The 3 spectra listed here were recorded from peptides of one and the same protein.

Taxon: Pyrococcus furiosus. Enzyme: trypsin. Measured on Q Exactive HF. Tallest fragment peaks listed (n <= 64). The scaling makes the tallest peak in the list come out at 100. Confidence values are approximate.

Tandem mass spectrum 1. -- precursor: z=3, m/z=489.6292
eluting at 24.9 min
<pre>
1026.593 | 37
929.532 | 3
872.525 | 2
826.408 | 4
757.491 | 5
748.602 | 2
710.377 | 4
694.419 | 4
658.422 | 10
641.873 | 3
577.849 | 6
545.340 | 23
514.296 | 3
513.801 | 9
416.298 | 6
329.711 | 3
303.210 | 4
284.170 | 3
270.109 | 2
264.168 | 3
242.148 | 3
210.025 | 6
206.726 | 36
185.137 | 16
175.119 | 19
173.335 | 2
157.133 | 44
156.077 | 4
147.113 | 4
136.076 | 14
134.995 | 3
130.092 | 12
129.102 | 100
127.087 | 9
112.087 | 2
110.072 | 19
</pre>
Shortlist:
* ALGAKPGDVIEIKR (near certain)
Fragment ions: 112.087 immonium R-NH3, 157.133 a2, 175.119 y1, 242.148 b3, 264.168 y4-H2O++, 270.109 PGD internal, 303.210 y2, 329.711 y5++, 416.298 y3, 513.801 y9++, 545.340 y4, 577.849 y10++, 641.873 y12++, 658.422 y5, 710.377 b8, 757.491 y6, 872.525 y7, 929.532 y8, 1026.593 y9

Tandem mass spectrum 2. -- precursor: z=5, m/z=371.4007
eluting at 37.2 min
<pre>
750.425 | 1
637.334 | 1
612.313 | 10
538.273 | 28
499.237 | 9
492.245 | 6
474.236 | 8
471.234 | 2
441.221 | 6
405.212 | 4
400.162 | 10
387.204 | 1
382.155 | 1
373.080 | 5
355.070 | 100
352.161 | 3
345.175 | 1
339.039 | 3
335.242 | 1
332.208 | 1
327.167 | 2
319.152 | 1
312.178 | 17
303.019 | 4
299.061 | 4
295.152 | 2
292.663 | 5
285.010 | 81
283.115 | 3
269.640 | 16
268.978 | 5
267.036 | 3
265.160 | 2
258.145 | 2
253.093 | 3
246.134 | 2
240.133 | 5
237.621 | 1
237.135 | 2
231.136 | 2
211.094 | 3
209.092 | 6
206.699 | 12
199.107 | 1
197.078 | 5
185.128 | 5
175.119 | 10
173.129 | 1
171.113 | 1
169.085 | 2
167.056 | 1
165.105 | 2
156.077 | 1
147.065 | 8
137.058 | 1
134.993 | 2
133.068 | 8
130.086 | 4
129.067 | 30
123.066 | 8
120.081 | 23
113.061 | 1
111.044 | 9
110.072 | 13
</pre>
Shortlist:
* KEFSIFDHVLVPEHR (near certain)
Fragment ions: 110.072 immonium H, 120.081 immonium F, 175.119 y1, 237.621 b4-H2O++, 240.133 b2-H2O, 258.145 b2, 269.640 y4++, 295.152 y2-NH3, 312.178 y2, 352.161 DHV internal, 387.204 b3-H2O, 400.162 FDH internal, 405.212 b3, 441.221 y3, 474.236 b4-H2O, 492.245 b4, 538.273 y4, 750.425 y6

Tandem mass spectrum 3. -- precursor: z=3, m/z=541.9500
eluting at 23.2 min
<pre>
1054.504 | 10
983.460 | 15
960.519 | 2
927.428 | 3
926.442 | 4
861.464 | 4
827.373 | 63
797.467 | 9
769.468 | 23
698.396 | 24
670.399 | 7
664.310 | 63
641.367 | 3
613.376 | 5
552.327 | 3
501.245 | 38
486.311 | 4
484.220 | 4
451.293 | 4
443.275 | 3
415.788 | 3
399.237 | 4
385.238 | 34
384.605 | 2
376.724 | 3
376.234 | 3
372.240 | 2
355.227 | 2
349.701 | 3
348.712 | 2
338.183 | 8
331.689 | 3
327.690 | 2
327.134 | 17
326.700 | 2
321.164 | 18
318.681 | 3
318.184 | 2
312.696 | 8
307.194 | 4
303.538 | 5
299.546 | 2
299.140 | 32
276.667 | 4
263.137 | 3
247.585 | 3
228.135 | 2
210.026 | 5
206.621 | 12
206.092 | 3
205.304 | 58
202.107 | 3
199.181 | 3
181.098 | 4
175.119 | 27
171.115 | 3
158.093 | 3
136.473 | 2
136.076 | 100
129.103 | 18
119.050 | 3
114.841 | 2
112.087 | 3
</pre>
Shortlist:
* RKSPTAGVYYYYR (near certain)
Fragment ions: 112.087 immonium R-NH3, 136.076 immonium Y, 158.093 y1-NH3, 175.119 y1, 228.135 AGV internal, 263.137 VY internal, 276.667 b5-H2O++, 299.140 YY-CO internal, 327.134 YY internal, 338.183 y2, 349.701 b7++, 372.240 b3, 399.237 b8++, 484.220 y3-NH3, 501.245 y3, 552.327 b5-H2O, 613.376 a6, 641.367 b6, 664.310 y4, 670.399 a7, 698.396 b7, 769.468 a8, 797.467 b8, 827.373 y5, 926.442 y6, 960.519 b9, 983.460 y7, 1054.504 y8

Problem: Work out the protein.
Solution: DNA-directed RNA polymerase subunit Rpo5 (rpo5, Q8U0M2).

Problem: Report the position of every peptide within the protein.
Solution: KEFSIFDHVLVPEHR (5-19), ALGAKPGDVIEIKR (52-65), RKSPTAGVYYYYR (65-77).

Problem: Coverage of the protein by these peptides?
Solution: The sequence coverage is 41 of 82 residues, equal to 50%.